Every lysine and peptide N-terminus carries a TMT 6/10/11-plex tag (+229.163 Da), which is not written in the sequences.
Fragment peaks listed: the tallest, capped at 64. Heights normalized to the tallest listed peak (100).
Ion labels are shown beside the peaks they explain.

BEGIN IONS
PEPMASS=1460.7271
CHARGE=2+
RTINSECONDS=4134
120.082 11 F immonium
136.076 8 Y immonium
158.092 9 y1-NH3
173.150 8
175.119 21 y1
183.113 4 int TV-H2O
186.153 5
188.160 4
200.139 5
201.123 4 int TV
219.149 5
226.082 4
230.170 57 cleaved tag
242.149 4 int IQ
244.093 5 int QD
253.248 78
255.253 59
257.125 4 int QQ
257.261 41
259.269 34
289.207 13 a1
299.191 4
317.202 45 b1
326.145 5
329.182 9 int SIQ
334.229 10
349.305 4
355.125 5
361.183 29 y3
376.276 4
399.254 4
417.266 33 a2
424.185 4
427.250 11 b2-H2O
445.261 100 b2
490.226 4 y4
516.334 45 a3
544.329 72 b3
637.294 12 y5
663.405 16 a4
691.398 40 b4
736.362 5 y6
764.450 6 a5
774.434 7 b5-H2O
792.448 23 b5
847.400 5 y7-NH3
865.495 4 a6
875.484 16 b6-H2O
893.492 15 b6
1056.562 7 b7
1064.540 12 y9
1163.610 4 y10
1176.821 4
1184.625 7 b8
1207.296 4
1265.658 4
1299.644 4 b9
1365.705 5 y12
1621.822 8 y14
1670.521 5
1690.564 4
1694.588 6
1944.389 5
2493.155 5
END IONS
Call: SQVFTTYQDQQTTVSIQVFEGER
Match probability: 99%
Modified residues: only the fixed ones
Calculated monoisotopic mass: 2919.4453 Da
Mass error: -1.9 ppm
Observed mass: 2919.440 Da
Order not shown by the fragments: S15-Q17, G21-E22

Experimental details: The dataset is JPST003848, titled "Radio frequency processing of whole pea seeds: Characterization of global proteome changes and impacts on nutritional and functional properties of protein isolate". Material from Lathyrus oleraceus subsp. oleraceus was analysed. Recorded for this sample: material: seed protein isolate. For digestion, trypsin was used. Acquired on Q Exactive.